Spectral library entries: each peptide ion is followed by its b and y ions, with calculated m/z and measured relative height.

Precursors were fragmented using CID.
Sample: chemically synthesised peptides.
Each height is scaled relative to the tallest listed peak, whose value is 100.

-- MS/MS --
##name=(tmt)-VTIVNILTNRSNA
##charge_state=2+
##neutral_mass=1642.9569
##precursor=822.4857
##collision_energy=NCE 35
m=329.239;h=13 b(1)
m=430.286;h=12 b(2)
m=444.749;h=1 y(8)++
m=447.231;h=2 y(4)
m=543.370;h=16 b(3)
m=551.304;h=4 y(10)++
m=561.274;h=5 y(5)
m=607.846;h=3 y(11)++
m=642.439;h=20 b(4)
m=658.370;h=3 y(12)++
m=662.322;h=12 y(6)
m=677.424;h=17 b(10)++
m=720.940;h=20 b(11)++
m=756.482;h=26 b(5)
m=775.406;h=14 y(7)
m=777.962;h=100 b(12)++
m=869.566;h=16 b(6)
m=888.490;h=5 y(8)
m=982.650;h=13 b(7)
m=1002.533;h=20 y(9)
m=1083.698;h=5 b(8)
m=1101.601;h=18 y(10)
m=1197.740;h=2 b(9)
m=1214.685;h=9 y(11)
m=1315.733;h=26 y(12)

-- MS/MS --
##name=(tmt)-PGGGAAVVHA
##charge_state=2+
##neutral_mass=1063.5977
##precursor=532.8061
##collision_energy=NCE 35
m=227.114;h=22 y(2)
m=248.648;h=4 y(5)++
m=326.182;h=7 y(3)
m=327.223;h=1 b(1)
m=425.251;h=2 y(4)
m=488.282;h=82 b(9)++
m=498.287;h=17 b(4)
m=569.324;h=2 b(5)
m=640.362;h=14 b(6)
m=738.389;h=2 y(9)
m=739.430;h=35 b(7)
m=838.498;h=100 b(8)

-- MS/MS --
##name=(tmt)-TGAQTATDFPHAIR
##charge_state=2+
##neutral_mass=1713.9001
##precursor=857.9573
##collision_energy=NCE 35
m=331.218;h=2 b(1)
m=359.240;h=2 y(3)
m=388.239;h=3 b(2)
m=459.276;h=5 b(3)
m=496.299;h=1 y(4)
m=587.335;h=8 b(4)
m=593.352;h=10 y(5)
m=678.841;h=8 b(11)++
m=688.383;h=6 b(5)
m=714.359;h=8 b(12)++
m=740.420;h=100 y(6)
m=759.420;h=7 b(6)
m=770.901;h=3 b(13)++
m=956.495;h=4 y(8)
m=975.494;h=88 b(8)
m=1027.532;h=4 y(9)
m=1122.563;h=9 b(9)
m=1128.580;h=4 y(10)
m=1256.638;h=3 y(11)
m=1356.675;h=2 b(11)
m=1384.697;h=4 y(13)
m=1427.712;h=1 b(12)
m=1540.796;h=3 b(13)